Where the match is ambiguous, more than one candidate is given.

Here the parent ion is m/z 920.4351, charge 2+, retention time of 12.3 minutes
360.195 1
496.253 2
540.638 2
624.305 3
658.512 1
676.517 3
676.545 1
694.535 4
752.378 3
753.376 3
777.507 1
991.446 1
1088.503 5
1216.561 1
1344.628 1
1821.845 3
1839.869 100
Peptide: ATHSVQQPGGQGTSSGGQR
Match probability: 0.90
Elemental formula: C72H118N28O29 | Calculated monoisotopic mass: 1838.8619 Da | Share of listed intensity explained: 87% | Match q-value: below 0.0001 | Protein match: 2-dehydro-3-deoxyphosphooctonate aldolase (kdsA, B8H5A9) | Protein positions: 210-228 | Residues the ladder does not order: A1-V5, G9-G16, G17-R19
Fragment matches: y(3) (360.20) | b(5) (496.25) | b(6) (624.31) | b(7) (752.38) | y(11) (991.45) | y(12) (1088.50) | y(13) (1216.56) | y(14) (1344.63) | p (1839.87)

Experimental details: Sample organism: Caulobacter vibrioides NA1000. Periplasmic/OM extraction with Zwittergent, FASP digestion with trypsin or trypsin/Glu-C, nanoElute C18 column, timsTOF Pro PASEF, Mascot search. Peptides were produced with trypsin as the protease. Measurements were performed with timsTOF Pro as the instrument.